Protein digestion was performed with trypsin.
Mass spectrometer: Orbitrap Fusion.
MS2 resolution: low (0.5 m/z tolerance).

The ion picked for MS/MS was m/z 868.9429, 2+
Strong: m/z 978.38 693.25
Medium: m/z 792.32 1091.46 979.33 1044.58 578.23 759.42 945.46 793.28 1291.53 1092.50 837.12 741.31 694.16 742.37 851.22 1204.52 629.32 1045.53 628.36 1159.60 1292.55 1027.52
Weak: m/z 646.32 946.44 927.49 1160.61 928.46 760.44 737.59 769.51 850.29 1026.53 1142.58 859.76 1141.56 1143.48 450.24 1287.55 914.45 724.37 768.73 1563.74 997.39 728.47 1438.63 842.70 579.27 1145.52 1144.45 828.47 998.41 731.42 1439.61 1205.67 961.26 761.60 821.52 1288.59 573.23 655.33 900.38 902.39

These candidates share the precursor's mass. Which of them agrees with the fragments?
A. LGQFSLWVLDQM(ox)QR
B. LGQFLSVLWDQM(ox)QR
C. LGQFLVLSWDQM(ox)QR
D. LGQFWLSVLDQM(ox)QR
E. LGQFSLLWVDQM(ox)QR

Which one? E, LGQFSLLWVDQM(ox)QR. Looking at matched b and y ions, we get 11 for A, 10 for B, 9 for C, 9 for D and 15 for E.

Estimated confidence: 99%
Peak assignments: y3 = 450.24, y4 = 578.23, y4+i = 579.27, b6-H2O = 628.36, b6-NH3 = 629.32, b6 = 646.32, y5 = 693.25, y5+i = 694.16, a7 = 731.42, b7-H2O = 741.31, b7 = 759.42, b7+i = 760.44, y6 = 792.32, y6+i = 793.28, b8-H2O = 927.49, b8 = 945.46, b8+i = 946.44, y7 = 978.38, y7+i = 979.33, b9-H2O = 1026.53, b9-NH3 = 1027.52, b9 = 1044.58, b9+i = 1045.53, y8 = 1091.46, y8+i = 1092.50, b10-H2O = 1141.56, b10-NH3 = 1142.58, b10 = 1159.60, b10+i = 1160.61, y9 = 1204.52, y9+i = 1205.67, b11 = 1287.55, b11+i = 1288.59, y10 = 1291.53, y10+i = 1292.55, y11 = 1438.63, y11+i = 1439.61